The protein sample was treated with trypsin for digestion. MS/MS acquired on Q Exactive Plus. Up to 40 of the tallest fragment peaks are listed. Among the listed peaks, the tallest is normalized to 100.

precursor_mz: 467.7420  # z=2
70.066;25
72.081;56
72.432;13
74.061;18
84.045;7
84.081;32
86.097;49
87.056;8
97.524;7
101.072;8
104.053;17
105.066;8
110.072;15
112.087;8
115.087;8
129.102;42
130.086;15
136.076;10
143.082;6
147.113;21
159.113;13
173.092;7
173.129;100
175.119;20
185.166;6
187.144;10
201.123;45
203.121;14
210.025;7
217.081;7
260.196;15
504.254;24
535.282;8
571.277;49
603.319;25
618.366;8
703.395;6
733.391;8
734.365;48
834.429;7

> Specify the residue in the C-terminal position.
R = arginine.

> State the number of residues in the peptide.
Length: 8 residues.

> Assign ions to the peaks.
| m/z | ion |
|---|---|
| 175.119 | y1 +R |
| 504.254 | y4 +QNS |
| 603.319 | y5 +V |
| 734.365 | y6 +M |
| 201.123 | b2 +SI |
| 173.129 | a2 |
| 72.081 | Imm-V |
| 84.045 | Imm-Q-17 |
| 86.097 | Imm-L/I |
| 87.056 | Imm-N |
| 101.072 | Imm-Q |
| 104.053 | Imm-M |
| 112.087 | Imm-R-17 |

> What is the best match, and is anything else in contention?
SIMVQNSR
Confidence: confident, 99%

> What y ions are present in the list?
y1, y4, y5 and y6.